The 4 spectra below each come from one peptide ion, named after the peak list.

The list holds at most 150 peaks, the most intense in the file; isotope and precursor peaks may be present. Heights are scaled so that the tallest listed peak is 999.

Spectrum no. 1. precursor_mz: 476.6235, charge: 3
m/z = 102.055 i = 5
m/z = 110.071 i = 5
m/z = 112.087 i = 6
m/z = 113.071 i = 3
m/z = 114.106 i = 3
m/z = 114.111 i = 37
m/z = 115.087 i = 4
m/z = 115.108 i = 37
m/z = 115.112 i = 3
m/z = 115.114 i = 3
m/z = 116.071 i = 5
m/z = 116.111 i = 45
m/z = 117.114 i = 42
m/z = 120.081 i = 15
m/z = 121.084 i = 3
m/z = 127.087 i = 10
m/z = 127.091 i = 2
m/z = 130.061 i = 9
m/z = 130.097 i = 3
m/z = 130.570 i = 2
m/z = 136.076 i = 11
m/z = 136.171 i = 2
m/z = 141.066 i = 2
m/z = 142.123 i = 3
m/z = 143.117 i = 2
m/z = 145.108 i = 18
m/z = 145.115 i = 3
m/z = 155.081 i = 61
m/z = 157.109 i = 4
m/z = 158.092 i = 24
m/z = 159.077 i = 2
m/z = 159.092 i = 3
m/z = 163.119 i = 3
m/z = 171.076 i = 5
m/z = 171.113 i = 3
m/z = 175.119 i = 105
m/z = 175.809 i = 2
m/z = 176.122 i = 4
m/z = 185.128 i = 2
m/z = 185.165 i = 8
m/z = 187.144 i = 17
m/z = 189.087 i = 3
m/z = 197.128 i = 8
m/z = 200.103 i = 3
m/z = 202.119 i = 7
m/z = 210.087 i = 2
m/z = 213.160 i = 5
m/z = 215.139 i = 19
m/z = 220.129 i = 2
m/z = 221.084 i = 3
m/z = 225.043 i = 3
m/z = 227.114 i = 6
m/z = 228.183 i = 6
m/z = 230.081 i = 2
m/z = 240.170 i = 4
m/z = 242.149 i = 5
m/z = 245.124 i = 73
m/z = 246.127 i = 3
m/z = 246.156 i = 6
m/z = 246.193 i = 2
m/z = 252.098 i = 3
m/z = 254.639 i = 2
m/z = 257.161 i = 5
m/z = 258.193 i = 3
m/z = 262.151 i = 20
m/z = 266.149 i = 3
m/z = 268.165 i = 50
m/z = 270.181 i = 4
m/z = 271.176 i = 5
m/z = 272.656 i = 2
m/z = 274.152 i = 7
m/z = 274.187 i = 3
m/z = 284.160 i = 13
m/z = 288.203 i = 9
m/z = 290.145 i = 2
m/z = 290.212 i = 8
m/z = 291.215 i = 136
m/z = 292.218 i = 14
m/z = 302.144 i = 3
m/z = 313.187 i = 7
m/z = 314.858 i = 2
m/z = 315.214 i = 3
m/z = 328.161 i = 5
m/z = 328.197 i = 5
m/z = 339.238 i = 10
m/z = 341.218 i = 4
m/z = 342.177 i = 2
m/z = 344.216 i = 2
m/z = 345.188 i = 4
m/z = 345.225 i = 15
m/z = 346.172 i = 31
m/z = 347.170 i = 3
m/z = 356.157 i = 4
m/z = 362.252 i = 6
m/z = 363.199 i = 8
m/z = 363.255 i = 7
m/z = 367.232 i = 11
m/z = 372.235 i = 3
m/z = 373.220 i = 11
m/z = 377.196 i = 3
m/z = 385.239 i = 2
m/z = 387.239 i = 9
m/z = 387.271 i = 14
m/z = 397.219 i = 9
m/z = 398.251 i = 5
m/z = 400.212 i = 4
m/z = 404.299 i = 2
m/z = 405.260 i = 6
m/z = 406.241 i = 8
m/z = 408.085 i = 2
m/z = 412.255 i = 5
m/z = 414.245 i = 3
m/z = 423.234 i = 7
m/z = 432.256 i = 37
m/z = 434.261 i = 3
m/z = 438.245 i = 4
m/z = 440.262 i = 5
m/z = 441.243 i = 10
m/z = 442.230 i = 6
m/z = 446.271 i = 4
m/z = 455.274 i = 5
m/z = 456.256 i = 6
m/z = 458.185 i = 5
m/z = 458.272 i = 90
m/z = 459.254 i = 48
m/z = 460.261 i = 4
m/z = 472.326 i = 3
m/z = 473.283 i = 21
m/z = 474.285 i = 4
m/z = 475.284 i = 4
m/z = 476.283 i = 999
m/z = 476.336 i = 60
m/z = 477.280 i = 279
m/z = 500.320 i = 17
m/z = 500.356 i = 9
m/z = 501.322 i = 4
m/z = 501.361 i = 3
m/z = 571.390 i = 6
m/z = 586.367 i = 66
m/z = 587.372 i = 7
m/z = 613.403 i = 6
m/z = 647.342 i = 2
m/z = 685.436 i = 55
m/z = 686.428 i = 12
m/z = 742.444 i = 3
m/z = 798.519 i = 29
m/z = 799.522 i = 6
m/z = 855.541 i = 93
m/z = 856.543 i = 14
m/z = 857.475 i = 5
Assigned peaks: 175.119 y1, 288.203 y2, 387.271 y3, 500.356 y4, 571.390 y5, 258.193 b1, 387.239 b2, 500.320 b3, 613.403 b4, 742.444 b5, 857.475 b6, 157.109 y1-H2O, 158.092 y1-NH3, 271.176 y2-NH3, 472.326 a3, 102.055 immonium E, 112.087 immonium R-NH3, 145.108 tag ion, 114.106 reporter, 114.111 reporter, 115.108 reporter, 115.112 reporter, 115.114 reporter, 116.111 reporter, 117.114 reporter, 176.122 y1 iso1, 501.322 b3 iso1, 501.361 y4 iso1
Matches: {"(itraq4)-IELLEDALVLR": 0.99}
Calculated mass: 1426.8517 Da | Intensity explained: 14% | Protein match: Synaptosomal-associated protein 47 (Snap47, Q8R570) | Organism: Mus musculus | Observed mass: 1426.849 Da | Order not fixed by the main ion series: none

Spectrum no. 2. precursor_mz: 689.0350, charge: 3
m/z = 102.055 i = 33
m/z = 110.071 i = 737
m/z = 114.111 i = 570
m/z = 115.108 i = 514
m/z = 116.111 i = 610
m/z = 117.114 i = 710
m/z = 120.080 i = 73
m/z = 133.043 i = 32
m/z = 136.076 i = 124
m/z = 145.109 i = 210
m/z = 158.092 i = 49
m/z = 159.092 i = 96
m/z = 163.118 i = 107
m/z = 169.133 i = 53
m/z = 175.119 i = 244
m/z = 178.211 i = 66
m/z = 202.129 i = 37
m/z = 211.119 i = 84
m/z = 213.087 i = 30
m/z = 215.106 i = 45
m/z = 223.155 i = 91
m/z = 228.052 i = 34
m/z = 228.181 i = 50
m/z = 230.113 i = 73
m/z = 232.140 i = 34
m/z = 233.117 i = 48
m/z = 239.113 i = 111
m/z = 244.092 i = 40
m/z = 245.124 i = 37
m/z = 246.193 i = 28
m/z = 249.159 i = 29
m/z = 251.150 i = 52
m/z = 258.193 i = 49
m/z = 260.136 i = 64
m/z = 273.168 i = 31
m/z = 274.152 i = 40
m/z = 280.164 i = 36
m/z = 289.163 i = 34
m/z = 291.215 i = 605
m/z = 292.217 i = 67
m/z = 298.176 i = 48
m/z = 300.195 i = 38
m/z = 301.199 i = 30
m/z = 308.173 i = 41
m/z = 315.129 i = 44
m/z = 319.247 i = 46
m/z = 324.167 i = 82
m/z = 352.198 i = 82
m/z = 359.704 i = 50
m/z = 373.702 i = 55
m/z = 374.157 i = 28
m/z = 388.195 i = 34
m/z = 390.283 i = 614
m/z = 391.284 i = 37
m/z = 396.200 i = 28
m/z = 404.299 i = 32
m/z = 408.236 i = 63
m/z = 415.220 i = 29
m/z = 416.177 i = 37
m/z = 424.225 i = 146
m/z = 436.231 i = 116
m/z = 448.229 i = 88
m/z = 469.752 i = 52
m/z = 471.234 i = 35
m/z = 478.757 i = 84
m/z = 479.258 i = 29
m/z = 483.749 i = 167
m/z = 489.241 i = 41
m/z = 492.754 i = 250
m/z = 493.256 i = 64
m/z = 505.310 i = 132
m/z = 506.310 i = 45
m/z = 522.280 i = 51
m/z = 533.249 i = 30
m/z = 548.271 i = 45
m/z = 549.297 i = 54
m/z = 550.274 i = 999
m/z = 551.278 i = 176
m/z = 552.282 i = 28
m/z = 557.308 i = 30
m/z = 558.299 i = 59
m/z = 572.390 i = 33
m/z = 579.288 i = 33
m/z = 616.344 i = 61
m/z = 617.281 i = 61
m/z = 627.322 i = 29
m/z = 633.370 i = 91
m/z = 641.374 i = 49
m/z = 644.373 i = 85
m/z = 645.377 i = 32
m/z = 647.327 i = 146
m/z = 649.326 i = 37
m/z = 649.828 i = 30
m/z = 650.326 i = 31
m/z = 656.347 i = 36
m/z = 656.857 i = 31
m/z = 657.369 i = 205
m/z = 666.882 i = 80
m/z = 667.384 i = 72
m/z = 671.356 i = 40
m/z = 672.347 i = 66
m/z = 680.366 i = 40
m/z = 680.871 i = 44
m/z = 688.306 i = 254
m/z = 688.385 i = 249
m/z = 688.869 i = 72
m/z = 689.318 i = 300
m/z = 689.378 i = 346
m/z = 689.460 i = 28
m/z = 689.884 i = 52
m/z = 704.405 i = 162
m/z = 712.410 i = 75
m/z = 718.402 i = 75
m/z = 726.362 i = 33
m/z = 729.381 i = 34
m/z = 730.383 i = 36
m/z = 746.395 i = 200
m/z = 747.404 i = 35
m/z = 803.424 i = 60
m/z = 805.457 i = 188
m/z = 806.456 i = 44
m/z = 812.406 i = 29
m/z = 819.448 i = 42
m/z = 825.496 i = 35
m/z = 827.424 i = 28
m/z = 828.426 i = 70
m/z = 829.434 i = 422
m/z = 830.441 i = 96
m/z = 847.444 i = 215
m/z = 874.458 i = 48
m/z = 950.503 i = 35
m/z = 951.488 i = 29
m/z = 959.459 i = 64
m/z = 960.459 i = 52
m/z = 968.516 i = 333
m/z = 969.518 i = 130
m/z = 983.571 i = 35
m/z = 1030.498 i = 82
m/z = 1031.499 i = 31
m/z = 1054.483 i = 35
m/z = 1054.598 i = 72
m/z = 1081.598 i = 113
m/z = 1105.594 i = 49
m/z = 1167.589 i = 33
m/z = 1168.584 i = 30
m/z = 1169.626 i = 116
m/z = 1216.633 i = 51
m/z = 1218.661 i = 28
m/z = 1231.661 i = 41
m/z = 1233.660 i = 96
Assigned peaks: 291.215 y1, 390.283 y2, 505.310 y3, 633.370 y4, 704.405 y5, 805.457 y6, 968.516 y7, 1081.598 y8, 1218.661 y9, 202.129 b1, 289.163 b2, 436.231 b3, 550.274 b4, 647.327 b5, 746.395 b6, 847.444 b7, 492.754 b8 2+, 549.297 b9 2+, 616.344 y4-NH3, 950.503 y7-H2O, 951.488 y7-NH3, 533.249 b4-NH3, 829.434 b7-H2O, 483.749 b8-H2O 2+, 672.347 b11-H2O 2+, 408.236 a3, 522.280 a4, 718.402 a6, 819.448 a7, 211.119 internal TH-CO, 223.155 internal HI-CO, 239.113 internal TH, 244.092 internal QD, 251.150 internal HI, 280.164 internal PVT-H2O, 298.176 internal PVT, 315.129 internal AQD, 352.198 internal THI, 416.177 internal TAQD, 110.071 immonium H, 120.080 immonium F, 136.076 immonium Y, 145.109 tag ion, 114.111 reporter, 115.108 reporter, 116.111 reporter, 117.114 reporter, 292.217 y1 iso1, 391.284 y2 iso1, 493.256 b8 2+ iso1, 506.310 y3 iso1, 551.278 b4 iso1, 552.282 b4 iso2, 747.404 b6 iso1, 806.456 y6 iso1, 830.441 b7-H2O iso1, 969.518 y7 iso1
Matches: {"(itraq4)-GSFNPVTHIYTAQDVK(itraq4)": 0.99}
Calculated mass: 2064.0884 Da | Intensity explained: 64% | Protein match: Beta-hexosaminidase subunit alpha (Hexa, P29416) | Organism: Mus musculus | Observed mass: 2064.083 Da | Order not fixed by the main ion series: none

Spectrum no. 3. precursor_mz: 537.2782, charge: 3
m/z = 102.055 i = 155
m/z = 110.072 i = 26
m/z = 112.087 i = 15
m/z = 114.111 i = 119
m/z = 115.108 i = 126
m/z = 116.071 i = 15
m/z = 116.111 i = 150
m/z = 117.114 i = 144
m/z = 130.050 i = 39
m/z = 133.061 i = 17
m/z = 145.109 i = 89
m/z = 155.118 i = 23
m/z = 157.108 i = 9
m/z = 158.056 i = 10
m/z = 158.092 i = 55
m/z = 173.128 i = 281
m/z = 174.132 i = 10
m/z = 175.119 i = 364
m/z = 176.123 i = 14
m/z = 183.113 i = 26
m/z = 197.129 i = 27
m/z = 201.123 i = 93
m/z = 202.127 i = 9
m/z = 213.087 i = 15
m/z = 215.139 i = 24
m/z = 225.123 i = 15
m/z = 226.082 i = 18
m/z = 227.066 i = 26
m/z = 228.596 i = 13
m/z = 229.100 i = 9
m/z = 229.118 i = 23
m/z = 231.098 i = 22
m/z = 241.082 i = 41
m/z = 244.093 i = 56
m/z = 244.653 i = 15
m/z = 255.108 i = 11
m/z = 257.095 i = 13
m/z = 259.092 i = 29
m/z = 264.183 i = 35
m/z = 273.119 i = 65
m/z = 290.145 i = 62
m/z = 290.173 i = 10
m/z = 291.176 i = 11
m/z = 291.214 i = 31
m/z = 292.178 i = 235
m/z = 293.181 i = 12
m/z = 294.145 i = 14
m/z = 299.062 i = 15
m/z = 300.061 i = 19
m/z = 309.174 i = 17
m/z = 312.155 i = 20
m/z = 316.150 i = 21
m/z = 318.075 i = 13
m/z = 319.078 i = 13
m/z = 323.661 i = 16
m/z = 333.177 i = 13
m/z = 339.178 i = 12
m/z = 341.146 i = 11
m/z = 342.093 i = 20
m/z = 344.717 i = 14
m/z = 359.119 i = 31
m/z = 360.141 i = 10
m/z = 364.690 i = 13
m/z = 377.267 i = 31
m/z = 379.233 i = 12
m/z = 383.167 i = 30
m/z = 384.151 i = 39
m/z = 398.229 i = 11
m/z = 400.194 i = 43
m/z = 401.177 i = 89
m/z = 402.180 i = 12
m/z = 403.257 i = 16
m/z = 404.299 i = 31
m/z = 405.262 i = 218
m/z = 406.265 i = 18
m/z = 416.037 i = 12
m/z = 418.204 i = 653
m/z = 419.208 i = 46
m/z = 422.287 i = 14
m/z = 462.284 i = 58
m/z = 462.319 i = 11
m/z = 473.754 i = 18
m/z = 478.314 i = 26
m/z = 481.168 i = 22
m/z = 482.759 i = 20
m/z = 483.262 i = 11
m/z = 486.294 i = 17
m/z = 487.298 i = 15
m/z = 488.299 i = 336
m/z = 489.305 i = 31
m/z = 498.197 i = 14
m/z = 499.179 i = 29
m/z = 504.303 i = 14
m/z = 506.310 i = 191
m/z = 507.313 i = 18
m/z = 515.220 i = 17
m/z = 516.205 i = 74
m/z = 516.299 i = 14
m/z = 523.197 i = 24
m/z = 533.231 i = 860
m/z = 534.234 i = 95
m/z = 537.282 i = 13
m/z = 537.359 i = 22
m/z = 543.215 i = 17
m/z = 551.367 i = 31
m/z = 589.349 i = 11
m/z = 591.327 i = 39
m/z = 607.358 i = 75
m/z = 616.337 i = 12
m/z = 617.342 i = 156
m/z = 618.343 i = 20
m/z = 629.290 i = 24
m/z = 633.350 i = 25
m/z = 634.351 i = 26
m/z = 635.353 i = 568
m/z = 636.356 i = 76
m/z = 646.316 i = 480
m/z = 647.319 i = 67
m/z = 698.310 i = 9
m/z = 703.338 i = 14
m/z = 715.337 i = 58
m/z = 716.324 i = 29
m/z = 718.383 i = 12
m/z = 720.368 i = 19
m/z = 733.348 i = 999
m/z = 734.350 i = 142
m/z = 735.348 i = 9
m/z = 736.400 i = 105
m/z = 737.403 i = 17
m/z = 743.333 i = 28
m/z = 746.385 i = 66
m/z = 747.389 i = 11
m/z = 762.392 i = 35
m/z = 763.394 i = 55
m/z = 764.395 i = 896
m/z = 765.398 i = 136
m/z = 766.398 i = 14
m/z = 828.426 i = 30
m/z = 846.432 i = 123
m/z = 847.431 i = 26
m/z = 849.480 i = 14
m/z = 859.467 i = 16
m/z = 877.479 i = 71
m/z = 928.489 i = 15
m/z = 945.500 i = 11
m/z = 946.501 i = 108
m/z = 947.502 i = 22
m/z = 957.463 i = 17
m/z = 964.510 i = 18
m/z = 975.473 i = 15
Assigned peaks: 175.119 y1, 290.145 y2, 418.204 y3, 533.231 y4, 646.316 y5, 323.661 y5 2+, 733.348 y6, 846.432 y7, 975.473 y8, 292.178 b1, 405.262 b2, 506.310 b3, 635.353 b4, 764.395 b5, 877.479 b6, 964.510 b7, 157.108 y1-H2O, 158.092 y1-NH3, 273.119 y2-NH3, 400.194 y3-H2O, 401.177 y3-NH3, 515.220 y4-H2O, 516.205 y4-NH3, 629.290 y5-NH3, 715.337 y6-H2O, 716.324 y6-NH3, 828.426 y7-H2O, 957.463 y8-H2O, 488.299 b3-H2O, 617.342 b4-H2O, 746.385 b5-H2O, 859.467 b6-H2O, 946.501 b7-H2O, 264.183 a1, 377.267 a2, 478.314 a3, 607.358 a4, 736.400 a5, 849.480 a6, 537.282 p 3+, 173.128 internal LS-CO, 183.113 internal LS-H2O, 197.129 internal LT-H2O, 201.123 internal LS, 213.087 internal TE-H2O, 215.139 internal LT, 229.118 internal LD, 231.098 internal TE, 241.082 internal EE-H2O, 244.093 internal DQ, 259.092 internal EE, 316.150 internal SLD, 359.119 internal DQD, 360.141 internal TEE, 102.055 immonium E, 112.087 immonium R-NH3, 145.109 tag ion, 114.111 reporter, 115.108 reporter, 116.111 reporter, 117.114 reporter, 174.132 internal LS-CO iso1, 176.123 y1 iso1, 202.127 internal LS iso1, 293.181 b1 iso1, 402.180 y3-NH3 iso1, 406.265 b2 iso1, 419.208 y3 iso1, 489.305 b3-H2O iso1, 507.313 b3 iso1, 534.234 y4 iso1, 618.343 b4-H2O iso1, 636.356 b4 iso1, 647.319 y5 iso1, 734.350 y6 iso1, 735.348 y6 iso2, 737.403 a5 iso1, 747.389 b5-H2O iso1, 765.398 b5 iso1, 766.398 b5 iso2, 847.431 y7 iso1, 947.502 b7-H2O iso1
Matches: {"(itraq4)-FLTEELSLDQDR": 0.99}
Calculated mass: 1608.8117 Da | Intensity explained: 88% | Observed mass: 1608.813 Da | Order not fixed by the main ion series: none

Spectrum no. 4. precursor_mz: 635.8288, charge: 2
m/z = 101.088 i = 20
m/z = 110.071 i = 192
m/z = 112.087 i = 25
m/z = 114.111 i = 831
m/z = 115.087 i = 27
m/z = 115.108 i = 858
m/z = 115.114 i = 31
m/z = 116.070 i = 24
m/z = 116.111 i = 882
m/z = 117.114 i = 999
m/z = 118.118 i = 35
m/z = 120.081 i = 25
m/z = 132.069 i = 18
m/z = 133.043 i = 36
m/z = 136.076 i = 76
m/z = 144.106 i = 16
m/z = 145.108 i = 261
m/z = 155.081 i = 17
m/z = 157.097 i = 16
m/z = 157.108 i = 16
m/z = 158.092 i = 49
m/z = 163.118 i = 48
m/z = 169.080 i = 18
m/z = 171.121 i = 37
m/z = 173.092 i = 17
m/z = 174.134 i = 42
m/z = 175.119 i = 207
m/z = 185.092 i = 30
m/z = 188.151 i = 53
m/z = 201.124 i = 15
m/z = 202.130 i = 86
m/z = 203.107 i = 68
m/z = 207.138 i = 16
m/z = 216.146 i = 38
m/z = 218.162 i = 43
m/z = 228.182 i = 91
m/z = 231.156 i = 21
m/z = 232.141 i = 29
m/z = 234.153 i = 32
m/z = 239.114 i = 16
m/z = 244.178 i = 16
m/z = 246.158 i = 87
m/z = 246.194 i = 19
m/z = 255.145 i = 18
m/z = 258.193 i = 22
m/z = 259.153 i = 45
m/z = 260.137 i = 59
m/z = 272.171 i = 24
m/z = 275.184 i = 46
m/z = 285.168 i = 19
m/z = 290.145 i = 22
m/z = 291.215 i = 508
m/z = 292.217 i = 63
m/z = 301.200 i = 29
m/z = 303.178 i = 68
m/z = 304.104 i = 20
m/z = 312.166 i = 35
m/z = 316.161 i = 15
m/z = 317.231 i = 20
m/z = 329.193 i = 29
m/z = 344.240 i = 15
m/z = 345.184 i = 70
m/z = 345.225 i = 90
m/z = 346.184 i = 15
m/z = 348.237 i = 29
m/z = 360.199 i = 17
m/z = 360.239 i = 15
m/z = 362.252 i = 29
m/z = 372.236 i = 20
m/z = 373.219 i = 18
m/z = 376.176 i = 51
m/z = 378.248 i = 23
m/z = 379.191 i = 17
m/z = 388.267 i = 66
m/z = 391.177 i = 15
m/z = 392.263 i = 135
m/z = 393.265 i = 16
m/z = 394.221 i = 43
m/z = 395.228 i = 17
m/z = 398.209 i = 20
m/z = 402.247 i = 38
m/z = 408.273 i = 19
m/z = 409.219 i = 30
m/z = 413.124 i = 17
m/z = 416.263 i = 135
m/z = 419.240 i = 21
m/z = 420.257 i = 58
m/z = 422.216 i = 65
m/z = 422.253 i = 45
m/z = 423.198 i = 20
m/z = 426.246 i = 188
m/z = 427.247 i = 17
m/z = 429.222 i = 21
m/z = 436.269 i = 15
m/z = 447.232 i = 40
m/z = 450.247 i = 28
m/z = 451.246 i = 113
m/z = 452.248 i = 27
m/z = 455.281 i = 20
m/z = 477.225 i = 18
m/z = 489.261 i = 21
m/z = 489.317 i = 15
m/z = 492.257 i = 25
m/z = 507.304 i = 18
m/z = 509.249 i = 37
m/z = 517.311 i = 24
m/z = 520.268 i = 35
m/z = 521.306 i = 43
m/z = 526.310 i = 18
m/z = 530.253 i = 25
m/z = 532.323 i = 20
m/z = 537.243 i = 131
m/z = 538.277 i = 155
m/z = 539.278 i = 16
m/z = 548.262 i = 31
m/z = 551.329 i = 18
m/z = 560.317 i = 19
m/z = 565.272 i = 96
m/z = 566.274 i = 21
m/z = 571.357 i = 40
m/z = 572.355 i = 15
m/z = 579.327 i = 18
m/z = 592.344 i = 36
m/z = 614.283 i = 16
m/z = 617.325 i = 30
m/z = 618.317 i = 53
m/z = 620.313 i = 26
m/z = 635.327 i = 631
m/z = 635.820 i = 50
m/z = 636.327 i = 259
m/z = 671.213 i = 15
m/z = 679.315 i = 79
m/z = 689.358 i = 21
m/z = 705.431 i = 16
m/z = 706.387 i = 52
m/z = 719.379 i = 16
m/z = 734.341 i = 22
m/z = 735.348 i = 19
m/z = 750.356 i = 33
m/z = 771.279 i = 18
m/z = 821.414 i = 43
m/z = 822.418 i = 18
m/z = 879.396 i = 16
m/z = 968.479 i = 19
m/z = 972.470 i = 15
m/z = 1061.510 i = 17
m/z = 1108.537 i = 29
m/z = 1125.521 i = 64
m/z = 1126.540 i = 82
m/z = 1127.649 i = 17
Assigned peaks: 291.215 y1, 392.263 y2, 521.306 y3, 592.344 y4, 706.387 y5, 821.414 y6, 968.479 y7, 202.130 b1, 303.178 b2, 450.247 b3, 565.272 b4, 679.315 b5, 750.356 b6, 879.396 b7, 689.358 y5-NH3, 345.184 y5-NH3 2+, 285.168 b2-H2O, 174.134 a1, 275.184 a2, 422.253 a3, 120.081 immonium F, 145.108 tag ion, 114.111 reporter, 115.108 reporter, 115.114 reporter, 116.111 reporter, 117.114 reporter, 118.118 reporter iso1, 292.217 y1 iso1, 393.265 y2 iso1, 566.274 b4 iso1, 822.418 y6 iso1
Matches: {"(itraq4)-GTFDNAETK(itraq4)": 0.99}
Calculated mass: 1269.6445 Da | Intensity explained: 51% | Protein match: Cytoplasmic dynein 1 heavy chain 1 (Dync1h1, Q9JHU4) | Organism: Mus musculus | Observed mass: 1269.643 Da | Order not fixed by the main ion series: none

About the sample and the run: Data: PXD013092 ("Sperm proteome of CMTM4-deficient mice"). This sample is of Mus musculus origin. The protease used was trypsin. The mass spectrometer used for acquisition was Q Exactive.